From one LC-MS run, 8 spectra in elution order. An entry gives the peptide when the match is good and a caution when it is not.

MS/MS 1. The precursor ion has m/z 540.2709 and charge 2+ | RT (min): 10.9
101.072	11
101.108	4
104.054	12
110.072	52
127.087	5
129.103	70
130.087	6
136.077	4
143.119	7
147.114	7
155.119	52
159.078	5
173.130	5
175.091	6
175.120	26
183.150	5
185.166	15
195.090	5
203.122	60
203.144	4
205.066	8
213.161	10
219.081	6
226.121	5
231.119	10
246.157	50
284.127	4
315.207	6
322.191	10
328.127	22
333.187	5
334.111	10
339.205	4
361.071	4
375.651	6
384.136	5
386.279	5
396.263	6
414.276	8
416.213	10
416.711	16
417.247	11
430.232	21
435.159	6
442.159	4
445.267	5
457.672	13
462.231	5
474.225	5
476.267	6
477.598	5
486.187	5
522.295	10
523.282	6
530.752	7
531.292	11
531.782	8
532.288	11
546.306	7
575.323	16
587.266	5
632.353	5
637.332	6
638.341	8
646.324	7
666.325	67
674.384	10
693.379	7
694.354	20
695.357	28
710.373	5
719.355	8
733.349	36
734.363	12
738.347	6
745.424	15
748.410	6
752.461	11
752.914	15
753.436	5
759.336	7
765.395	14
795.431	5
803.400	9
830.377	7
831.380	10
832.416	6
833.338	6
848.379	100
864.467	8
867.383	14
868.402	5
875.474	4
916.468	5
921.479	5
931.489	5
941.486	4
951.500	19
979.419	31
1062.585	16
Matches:
* M(ox)GEAVLESAR isolated at M+1	very likely, 90%
Ion assignments:
| m/z | ion |
|---|---|
| 175.120 | y1 |
| 246.157 | y2 |
| 333.187 | y3 |
| 462.231 | y4 |
| 575.323 | y5 |
| 674.384 | y6 |
| 745.424 | y7 |
| 931.489 | y9 |
| 205.066 | b2 |
| 334.111 | b3 |
| 530.752 | parent-H2O++ |
| 104.054 | immonium M |

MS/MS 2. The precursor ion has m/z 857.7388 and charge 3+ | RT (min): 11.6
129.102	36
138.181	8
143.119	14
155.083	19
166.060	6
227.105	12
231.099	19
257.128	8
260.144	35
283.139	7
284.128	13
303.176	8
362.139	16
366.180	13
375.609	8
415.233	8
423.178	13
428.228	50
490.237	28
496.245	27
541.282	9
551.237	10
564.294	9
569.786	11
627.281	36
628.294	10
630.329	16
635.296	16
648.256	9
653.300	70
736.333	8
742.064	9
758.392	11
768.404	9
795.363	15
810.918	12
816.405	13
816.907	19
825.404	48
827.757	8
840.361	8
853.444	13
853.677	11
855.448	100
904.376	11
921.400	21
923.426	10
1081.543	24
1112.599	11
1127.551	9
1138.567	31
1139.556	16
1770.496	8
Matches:
* MYQQQGGQPGAGTGAGPEPGAGAQAQR isolated at M+1	very likely, 90%
Ion assignments:
| m/z | ion |
|---|---|
| 303.176 | y2 |
| 630.329 | y6 |
| 758.392 | y8 |
| 855.448 | y9 |
| 428.228 | y9++ |
| 1081.543 | y11 |
| 541.282 | y11++ |
| 1138.567 | y12 |
| 569.786 | y12++ |
| 825.404 | y19++ |
| 423.178 | b3 |
| 551.237 | b4 |
| 921.400 | b8 |
| 816.405 | y19-H2O++ |
| 816.907 | y19-NH3++ |
| 904.376 | b8-NH3 |
| 257.128 | internal GAQ |
| 283.139 | internal GQP |
| 284.128 | internal GPE |

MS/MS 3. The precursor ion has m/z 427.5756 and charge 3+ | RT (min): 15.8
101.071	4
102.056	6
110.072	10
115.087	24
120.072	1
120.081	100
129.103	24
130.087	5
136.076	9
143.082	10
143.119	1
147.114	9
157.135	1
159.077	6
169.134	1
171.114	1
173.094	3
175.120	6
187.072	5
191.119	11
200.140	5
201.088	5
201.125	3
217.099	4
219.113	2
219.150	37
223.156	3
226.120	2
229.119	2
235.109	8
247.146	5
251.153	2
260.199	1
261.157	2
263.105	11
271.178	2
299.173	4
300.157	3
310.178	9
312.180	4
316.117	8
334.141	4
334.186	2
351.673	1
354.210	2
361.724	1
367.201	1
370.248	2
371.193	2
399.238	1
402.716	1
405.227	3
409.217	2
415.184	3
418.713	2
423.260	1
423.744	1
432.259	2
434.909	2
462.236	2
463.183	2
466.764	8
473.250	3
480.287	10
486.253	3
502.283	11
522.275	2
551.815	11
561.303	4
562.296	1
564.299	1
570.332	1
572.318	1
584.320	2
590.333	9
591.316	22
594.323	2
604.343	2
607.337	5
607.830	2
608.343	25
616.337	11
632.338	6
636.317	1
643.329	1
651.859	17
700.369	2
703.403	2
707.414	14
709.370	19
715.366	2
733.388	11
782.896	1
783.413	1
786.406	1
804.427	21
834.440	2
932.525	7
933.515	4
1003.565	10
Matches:
* TVFAKTAGLTDR isolated at M+1	likely, 65%
Ion assignments:
| m/z | ion |
|---|---|
| 175.120 | y1 |
| 561.303 | y5 |
| 632.338 | y6 |
| 733.388 | y7 |
| 367.201 | y7++ |
| 932.525 | y9 |
| 466.764 | y9++ |
| 201.125 | b2 |
| 120.081 | immonium F |

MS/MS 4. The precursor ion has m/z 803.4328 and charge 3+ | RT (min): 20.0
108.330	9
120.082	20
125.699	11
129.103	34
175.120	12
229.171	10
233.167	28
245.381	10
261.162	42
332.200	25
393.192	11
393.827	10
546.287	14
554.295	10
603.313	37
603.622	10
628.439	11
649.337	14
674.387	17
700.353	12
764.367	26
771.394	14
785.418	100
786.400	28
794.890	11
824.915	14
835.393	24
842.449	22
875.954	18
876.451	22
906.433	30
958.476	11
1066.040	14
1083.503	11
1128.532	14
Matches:
* IFAVAKKENISTAQAADVM(ox)LDR isolated at M+1	very likely, 90%
Ion assignments:
| m/z | ion |
|---|---|
| 175.120 | y1 |
| 649.337 | y5 |
| 764.367 | y6 |
| 835.393 | y7 |
| 906.433 | y8 |
| 261.162 | b2 |
| 332.200 | b3 |
| 233.167 | a2 |
| 120.082 | immonium F |

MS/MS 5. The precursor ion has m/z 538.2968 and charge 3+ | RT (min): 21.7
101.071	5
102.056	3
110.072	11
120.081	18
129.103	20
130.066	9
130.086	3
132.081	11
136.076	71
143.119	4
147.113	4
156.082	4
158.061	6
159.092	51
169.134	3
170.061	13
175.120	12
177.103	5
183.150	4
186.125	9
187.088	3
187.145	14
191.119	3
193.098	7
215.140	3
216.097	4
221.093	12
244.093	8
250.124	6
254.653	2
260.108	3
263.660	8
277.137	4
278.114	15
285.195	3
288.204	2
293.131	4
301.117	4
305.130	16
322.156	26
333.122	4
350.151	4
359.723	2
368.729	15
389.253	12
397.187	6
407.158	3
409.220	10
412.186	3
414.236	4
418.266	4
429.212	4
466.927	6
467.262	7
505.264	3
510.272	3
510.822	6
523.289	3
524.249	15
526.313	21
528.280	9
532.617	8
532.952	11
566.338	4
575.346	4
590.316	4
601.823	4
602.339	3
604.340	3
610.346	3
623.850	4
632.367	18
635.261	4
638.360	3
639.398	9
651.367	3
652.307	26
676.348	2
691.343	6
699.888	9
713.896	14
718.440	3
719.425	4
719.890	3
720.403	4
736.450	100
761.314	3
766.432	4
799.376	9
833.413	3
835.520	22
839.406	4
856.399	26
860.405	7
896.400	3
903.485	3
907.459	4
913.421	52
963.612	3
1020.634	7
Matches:
* WYNEGKVPLHTLR	near certain, 99%
Ion assignments:
| m/z | ion |
|---|---|
| 175.120 | y1 |
| 288.204 | y2 |
| 389.253 | y3 |
| 526.313 | y4 |
| 263.660 | y4++ |
| 639.398 | y5 |
| 736.450 | y6 |
| 368.729 | y6++ |
| 835.520 | y7 |
| 418.266 | y7++ |
| 963.612 | y8 |
| 1020.634 | y9 |
| 510.822 | y9++ |
| 575.346 | y10++ |
| 632.367 | y11++ |
| 713.896 | y12++ |
| 350.151 | b2 |
| 186.125 | y3-H2O++ |
| 254.653 | y4-H2O++ |
| 718.440 | y6-H2O |
| 719.425 | y6-NH3 |
| 359.723 | y6-H2O++ |
| 566.338 | y10-H2O++ |
| 623.850 | y11-NH3++ |
| 860.405 | b7-NH3 |
| 322.156 | a2 |
| 532.617 | parent-NH3+++ |
| 187.145 | internal TL-CO |
| 215.140 | internal TL |
| 216.097 | internal NE-CO |
| 244.093 | internal NE |
| 278.114 | internal YN |
| 285.195 | internal GKV |
| 301.117 | internal NEG |
| 407.158 | internal YNE |
| 414.236 | internal EGKV |
| 429.212 | internal NEGK |
| 102.056 | immonium E |
| 110.072 | immonium H |
| 136.076 | immonium Y |
| 159.092 | immonium W |
| 532.952 | parent-NH3+++ isotope |

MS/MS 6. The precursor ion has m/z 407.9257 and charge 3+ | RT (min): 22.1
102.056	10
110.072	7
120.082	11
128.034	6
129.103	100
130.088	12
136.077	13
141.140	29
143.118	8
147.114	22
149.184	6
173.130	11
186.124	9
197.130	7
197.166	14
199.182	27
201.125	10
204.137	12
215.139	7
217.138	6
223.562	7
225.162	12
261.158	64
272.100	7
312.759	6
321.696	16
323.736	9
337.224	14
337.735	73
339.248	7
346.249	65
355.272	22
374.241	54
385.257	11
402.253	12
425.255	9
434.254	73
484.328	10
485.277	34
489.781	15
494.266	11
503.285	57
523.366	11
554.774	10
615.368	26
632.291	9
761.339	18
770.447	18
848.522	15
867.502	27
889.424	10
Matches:
* KLIPAT(-h2o)LELGGK	very likely, 85%
Ion assignments:
| m/z | ion |
|---|---|
| 147.114 | y1 |
| 204.137 | y2 |
| 261.158 | y3 |
| 374.241 | y4 |
| 503.285 | y5 |
| 770.447 | y8 |
| 867.502 | y9 |
| 434.254 | y9++ |
| 355.272 | b3 |
| 523.366 | b5 |
| 848.522 | b8 |
| 129.103 | y1-H2O |
| 130.088 | y1-NH3 |
| 186.124 | y2-H2O |
| 485.277 | y5-H2O |
| 425.255 | y9-H2O++ |
| 225.162 | b2-NH3 |
| 402.253 | parent-NH3+++ |
| 197.130 | internal T(-h2o)L |
| 494.266 | internal PAT(-h2o)LE |
| 102.056 | immonium E |

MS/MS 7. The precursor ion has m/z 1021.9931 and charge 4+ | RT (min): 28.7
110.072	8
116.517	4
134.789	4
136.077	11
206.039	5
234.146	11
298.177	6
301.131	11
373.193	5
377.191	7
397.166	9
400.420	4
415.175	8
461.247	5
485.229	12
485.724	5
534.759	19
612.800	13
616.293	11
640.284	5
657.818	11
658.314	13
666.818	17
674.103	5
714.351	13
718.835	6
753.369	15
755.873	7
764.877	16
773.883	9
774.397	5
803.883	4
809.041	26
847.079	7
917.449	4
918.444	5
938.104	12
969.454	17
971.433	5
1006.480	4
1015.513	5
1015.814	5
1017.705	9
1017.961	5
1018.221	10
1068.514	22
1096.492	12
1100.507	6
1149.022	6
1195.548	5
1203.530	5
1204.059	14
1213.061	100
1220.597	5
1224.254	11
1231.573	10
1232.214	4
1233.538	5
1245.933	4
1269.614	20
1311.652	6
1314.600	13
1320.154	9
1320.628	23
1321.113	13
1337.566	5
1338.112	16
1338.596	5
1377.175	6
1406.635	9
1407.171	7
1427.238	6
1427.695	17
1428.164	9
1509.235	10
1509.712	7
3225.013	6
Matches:
* HYNPQLTDVYTLTLPESTDKTTEPDDRFNETLDSK isolated at M+1	likely, 65%
Ion assignments:
| m/z | ion |
|---|---|
| 234.146 | y2 |
| 612.800 | y10++ |
| 718.835 | y12++ |
| 1213.061 | y21++ |
| 809.041 | y21+++ |
| 1269.614 | y22++ |
| 301.131 | b2 |
| 415.175 | b3 |
| 640.284 | b5 |
| 753.369 | b6 |
| 377.191 | b6++ |
| 969.454 | b8 |
| 485.229 | b8++ |
| 1068.514 | b9 |
| 534.759 | b9++ |
| 1231.573 | b10 |
| 616.293 | b10++ |
| 666.818 | b11++ |
| 773.883 | b13++ |
| 1245.933 | b32+++ |
| 1204.059 | y21-H2O++ |
| 397.166 | b3-H2O |
| 657.818 | b11-H2O++ |
| 1427.695 | b12-H2O |
| 714.351 | b12-H2O++ |
| 764.877 | b13-H2O++ |
| 110.072 | immonium H |
| 136.077 | immonium Y |
| 658.314 | b11-H2O++ isotope |

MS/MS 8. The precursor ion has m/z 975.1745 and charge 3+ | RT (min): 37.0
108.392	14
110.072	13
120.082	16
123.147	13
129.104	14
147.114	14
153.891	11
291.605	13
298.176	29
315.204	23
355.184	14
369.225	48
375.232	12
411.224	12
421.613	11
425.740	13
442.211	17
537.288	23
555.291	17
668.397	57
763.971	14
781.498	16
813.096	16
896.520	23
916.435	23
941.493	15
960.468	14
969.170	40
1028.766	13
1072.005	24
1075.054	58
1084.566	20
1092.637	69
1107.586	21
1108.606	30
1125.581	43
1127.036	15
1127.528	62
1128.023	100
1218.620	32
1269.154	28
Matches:
* TTLATWTPKGPEFSYEPVDVSLIPPR, carrying a sodium ion in place of a proton (+21.982 Da) at an undetermined site	toss-up, 40%
Ion assignments:
| m/z | ion |
|---|---|
| 369.225 | y3 |
| 781.498 | y7 |
| 896.520 | y8 |
| 1092.637 | y10 |
| 1075.054 | y19++ |
| 1125.581 | y20++ |
| 1218.620 | y21++ |
| 1269.154 | y22++ |
| 941.493 | y25+++ |
| 916.435 | b16++ |
| 1072.005 | b19++ |
| 298.176 | b3-H2O |
| 969.170 | parent-H2O+++ |
| 411.224 | internal PVDV |
| 120.082 | immonium F |

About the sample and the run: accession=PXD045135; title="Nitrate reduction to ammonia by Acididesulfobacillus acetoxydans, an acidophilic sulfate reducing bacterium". Species sampled: Acididesulfobacillus acetoxydans. Sample conditions: strain: DSM 29876; material: cells; medium: anoxic basal medium with glycerol and yeast extract; time: mid-exponential phase; treatment: nitrate as electron acceptor (20 mM nitrate). Protease used: trypsin. The peptide ions were fragmented by HCD; the mass spectrometer was Orbitrap Exploris 480.